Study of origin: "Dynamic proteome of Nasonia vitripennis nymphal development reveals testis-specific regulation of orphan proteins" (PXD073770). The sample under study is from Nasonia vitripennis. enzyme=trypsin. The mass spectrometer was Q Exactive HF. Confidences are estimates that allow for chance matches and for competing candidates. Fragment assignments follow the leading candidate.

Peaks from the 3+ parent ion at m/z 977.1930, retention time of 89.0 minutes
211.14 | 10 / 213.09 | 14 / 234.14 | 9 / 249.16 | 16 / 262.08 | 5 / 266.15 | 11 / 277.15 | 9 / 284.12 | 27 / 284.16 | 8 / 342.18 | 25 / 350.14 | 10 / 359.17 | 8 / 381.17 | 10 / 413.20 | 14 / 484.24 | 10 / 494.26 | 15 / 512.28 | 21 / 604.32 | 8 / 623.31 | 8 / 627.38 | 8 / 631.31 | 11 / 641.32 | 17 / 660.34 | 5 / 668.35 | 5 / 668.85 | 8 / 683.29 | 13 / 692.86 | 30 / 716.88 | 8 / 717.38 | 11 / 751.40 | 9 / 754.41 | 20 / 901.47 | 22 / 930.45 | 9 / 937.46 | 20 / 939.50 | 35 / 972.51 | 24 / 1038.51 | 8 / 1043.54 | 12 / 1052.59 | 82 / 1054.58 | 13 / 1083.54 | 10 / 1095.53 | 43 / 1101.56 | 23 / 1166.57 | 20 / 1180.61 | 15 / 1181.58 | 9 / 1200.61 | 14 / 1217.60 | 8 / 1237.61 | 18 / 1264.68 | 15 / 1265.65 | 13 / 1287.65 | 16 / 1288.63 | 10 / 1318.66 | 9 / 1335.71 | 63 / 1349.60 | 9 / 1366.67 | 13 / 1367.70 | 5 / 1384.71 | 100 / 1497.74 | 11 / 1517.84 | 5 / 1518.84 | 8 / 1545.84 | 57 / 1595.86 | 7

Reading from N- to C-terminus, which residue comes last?
Valine, written V.

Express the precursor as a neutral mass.
It is 2928.557 Da, since (m/z − 1.00728) × 3 gives that value.

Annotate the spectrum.
342.18 y3 +HSV; 512.28 y5 +GI; 641.32 y6 +E; 754.41 y7 +I; 901.47 y8 +F; 972.51 y9 +A; 1101.56 y10 +E; 1200.61 y11 +V; 1287.65 y12 +S; 1384.71 y13 +P; 692.86 y13 2+; 277.15 b2 +YI; 939.50 b9; 1052.59 b10 +L; 1264.68 b12 +PD; 1335.71 b13 +A; 668.35 b13 2+; 716.88 b14 2+ +P; 1545.84 b15 +I; 623.31 y6-H2O; 1083.54 y10-H2O; 751.40 b7-H2O; 1318.66 b13-NH3; 249.16 a2; 1517.84 a15; 211.14 int LP; 213.09 int PD; 266.15 int PSV-H2O; 284.12 int PDA; 284.16 int PSV; 381.17 int PDAP; 413.20 int PSVE; 484.24 int PSVEA; 494.26 int PDAPI; 631.31 int PSVEAF; 717.38 b14 2+ 13C; 1518.84 a15 13C

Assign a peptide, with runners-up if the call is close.
  YIANLGHGILPDAPIPSVEAFIEGIHSV (prob. 90%)

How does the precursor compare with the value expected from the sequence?
Against the calculated m/z of 977.1868, the error is +6.4 ppm.

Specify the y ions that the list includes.
y3, y5, y6, y7, y8, y9, y10, y11, y12 and y13.

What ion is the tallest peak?
m/z 1384.71 is identified as y13, representing the last 13 residues (PSVEAFIEGIHSV), charge 1+.